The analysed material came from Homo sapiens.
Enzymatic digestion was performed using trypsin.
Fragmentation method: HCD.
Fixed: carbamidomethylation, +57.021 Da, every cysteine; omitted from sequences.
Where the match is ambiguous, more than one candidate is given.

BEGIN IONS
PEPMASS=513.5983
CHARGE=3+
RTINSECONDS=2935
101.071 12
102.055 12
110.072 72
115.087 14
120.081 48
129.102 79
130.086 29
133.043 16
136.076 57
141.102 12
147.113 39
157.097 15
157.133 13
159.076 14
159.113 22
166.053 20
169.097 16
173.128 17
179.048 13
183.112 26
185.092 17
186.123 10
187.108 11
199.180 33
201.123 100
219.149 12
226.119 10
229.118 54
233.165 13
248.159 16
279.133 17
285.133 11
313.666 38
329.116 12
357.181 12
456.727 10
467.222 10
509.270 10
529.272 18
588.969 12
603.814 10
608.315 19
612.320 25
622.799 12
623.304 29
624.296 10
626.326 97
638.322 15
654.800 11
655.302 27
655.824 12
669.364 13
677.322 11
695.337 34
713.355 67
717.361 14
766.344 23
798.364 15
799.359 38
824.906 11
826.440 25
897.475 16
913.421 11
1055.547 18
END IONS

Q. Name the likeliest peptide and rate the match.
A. {"LDSPAGTALSPSGHTK": 0.99}

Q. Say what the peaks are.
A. 147.11 is y1, 248.16 is y2, 529.27 is y5, 626.33 is y6, 313.67 is y6++, 357.18 is y7++, 897.48 is y9, 1055.55 is y11, 612.32 is y13++, 229.12 is b2, 129.10 is y1-H2O, 130.09 is y1-NH3, 608.32 is y6-H2O, 603.81 is y13-NH3++, 624.30 is b7-H2O, 695.34 is b8-H2O, 201.12 is a2, 141.10 is PA-CO internal, 157.10 is SP-CO internal, 159.08 is GT internal, 169.10 is PA internal, 185.09 is SP internal, 226.12 is PAG internal, 110.07 is imm. H

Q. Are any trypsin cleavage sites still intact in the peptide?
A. There are none.

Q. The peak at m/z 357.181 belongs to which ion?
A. m/z 357.181 represents y7++, namely the last 7 residues (SPSGHTK), charge 2+.

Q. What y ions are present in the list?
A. y1, y2, y5, y6, y7, y9, y11 and y13.